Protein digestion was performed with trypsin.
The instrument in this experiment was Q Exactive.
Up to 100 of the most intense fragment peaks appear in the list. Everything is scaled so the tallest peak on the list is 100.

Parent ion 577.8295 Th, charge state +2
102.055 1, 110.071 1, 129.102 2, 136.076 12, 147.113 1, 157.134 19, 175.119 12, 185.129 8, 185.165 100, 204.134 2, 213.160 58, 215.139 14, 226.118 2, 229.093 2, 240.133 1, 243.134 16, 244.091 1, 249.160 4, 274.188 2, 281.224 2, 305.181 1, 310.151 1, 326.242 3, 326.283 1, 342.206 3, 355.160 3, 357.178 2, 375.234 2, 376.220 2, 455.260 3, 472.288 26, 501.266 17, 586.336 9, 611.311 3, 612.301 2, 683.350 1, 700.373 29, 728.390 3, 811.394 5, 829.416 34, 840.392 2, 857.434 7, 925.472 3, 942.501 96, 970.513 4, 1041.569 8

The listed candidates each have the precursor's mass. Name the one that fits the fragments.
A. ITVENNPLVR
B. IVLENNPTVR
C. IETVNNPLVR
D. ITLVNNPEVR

The answer is B. How many b and y ions does each candidate match? 4 for A, 11 for B, 4 for C and 4 for D.

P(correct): 99%
Assigned peaks: 175.12: y1; 274.19: y2; 375.23: y3; 472.29: y4; 586.34: y5; 700.37: y6; 829.42: y7; 942.50: y8; 1041.57: y9; 213.16: b2; 326.24: b3; 455.26: y4-NH3; 683.35: y6-NH3; 925.47: y8-NH3; 185.17: a2; 215.14: internal LE-CO; 229.09: internal NN; 243.13: internal LE; 244.09: internal EN; 357.18: internal LEN; 102.06: immonium E